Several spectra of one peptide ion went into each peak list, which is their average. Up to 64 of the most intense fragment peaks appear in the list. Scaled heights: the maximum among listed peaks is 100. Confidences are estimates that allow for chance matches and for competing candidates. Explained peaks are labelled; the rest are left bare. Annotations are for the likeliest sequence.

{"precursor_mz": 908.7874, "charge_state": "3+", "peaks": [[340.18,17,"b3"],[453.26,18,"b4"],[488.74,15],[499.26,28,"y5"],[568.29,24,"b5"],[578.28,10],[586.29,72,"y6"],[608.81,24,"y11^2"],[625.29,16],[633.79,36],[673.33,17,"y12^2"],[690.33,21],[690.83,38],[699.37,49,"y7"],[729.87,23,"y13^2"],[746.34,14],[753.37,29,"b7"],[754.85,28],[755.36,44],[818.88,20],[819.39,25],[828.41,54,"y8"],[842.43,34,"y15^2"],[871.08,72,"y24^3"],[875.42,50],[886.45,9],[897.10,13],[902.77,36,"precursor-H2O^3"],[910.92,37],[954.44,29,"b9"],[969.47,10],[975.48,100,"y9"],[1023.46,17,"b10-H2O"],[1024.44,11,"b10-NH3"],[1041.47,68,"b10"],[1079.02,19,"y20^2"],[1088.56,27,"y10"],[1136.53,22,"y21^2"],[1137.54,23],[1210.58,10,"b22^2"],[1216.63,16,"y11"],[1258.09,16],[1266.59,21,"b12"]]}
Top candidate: IPELN(+0.98)GQSNSPQLEQLFELSGHTGK, probability 0.70; PIELN(+0.98)GQSNSPQLEQLFELSGHTGK, probability 0.25
Two adjacent residues could be the other way round.

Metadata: Source organism: Zea mays. The fragments were produced by CID.